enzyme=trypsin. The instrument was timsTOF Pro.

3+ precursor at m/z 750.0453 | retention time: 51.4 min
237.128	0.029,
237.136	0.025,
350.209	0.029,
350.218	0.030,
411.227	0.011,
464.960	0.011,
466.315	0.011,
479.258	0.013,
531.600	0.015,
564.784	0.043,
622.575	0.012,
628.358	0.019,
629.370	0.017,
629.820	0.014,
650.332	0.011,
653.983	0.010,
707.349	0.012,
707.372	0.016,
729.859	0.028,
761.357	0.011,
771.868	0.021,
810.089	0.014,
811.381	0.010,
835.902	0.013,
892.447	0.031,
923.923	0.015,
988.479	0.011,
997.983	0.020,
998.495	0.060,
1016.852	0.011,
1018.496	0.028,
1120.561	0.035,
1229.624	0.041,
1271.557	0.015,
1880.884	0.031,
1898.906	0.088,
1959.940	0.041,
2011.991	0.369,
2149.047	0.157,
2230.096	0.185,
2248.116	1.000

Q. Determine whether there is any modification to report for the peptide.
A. No modification to report.

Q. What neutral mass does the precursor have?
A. Multiplying (m/z − 1.00728) by 3 gives a neutral mass of 2247.114 Da.

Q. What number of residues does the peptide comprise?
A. Length: 20 residues.

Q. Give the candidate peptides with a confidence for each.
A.
#1 VHLDIQVGEHTNNYPEIAAK [0.99]

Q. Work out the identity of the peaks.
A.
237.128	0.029 none,
237.136	0.025 b2,
350.209	0.029 none,
350.218	0.030 b3,
411.227	0.011 none,
464.960	0.011 none,
466.315	0.011 none,
479.258	0.013 internal-HLDI,
531.600	0.015 none,
564.784	0.043 b10(2+),
622.575	0.012 none,
628.358	0.019 y6,
629.370	0.017 none,
629.820	0.014 none,
650.332	0.011 none,
653.983	0.010 none,
707.349	0.012 none,
707.372	0.016 none,
729.859	0.028 none,
761.357	0.011 none,
771.868	0.021 y14(2+),
810.089	0.014 none,
811.381	0.010 none,
835.902	0.013 y15(2+),
892.447	0.031 y16(2+),
923.923	0.015 b16(2+),
988.479	0.011 none,
997.983	0.020 y18-NH3(2+),
998.495	0.060 none,
1016.852	0.011 none,
1018.496	0.028 none,
1120.561	0.035 y10,
1229.624	0.041 b11,
1271.557	0.015 none,
1880.884	0.031 y17-H2O,
1898.906	0.088 y17,
1959.940	0.041 b17,
2011.991	0.369 y18,
2149.047	0.157 y19,
2230.096	0.185 none,
2248.116	1.000 prec

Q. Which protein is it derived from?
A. TMED4 protein (TMED4, A4FV10), residues 145 to 164.

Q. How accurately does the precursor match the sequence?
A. Theory gives m/z 750.0501; the error is then -6.4 ppm.

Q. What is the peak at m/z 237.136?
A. The peak at m/z 237.136 is assigned to b2, which represents the first 2 residues (VH), charge 1+.

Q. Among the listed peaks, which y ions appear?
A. y6, y10, y14, y15, y16, y17, y18 and y19.